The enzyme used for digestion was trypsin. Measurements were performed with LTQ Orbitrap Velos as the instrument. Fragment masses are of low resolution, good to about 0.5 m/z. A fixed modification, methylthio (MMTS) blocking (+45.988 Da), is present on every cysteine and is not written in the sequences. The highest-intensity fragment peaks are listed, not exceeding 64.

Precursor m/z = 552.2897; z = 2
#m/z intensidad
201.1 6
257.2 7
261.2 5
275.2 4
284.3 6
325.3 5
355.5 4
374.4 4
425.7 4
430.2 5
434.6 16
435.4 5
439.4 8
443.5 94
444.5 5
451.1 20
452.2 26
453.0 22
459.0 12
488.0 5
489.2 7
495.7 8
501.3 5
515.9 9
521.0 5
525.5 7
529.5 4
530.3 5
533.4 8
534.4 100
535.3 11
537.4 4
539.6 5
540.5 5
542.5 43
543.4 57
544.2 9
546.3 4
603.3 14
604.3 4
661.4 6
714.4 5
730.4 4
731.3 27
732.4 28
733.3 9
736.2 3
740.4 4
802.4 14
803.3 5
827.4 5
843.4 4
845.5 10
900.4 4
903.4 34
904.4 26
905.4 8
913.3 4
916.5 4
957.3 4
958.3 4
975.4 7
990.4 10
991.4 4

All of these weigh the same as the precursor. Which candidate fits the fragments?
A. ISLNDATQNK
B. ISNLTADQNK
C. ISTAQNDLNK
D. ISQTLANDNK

Option C: ISTAQNDLNK. Matching b and y ions: 9 for A, 9 for B, 15 for C and 10 for D.

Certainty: 99%
Peak labels:
| m/z | ion |
|---|---|
| 261.2 | y2+ |
| 489.2 | y4+ |
| 603.3 | y5+ |
| 731.3 | y6+ |
| 802.4 | y7+ |
| 903.4 | y8+ |
| 452.2 | y8++ |
| 990.4 | y9+ |
| 495.7 | y9++ |
| 201.1 | b2+ |
| 501.3 | b5+ |
| 730.4 | b7+ |
| 843.4 | b8+ |
| 284.3 | b3-H2O+ |
| 543.4 | precursor-H2O++ |
| 604.3 | y5+ isotope |
| 803.3 | y7+ isotope |
| 991.4 | y9+ isotope |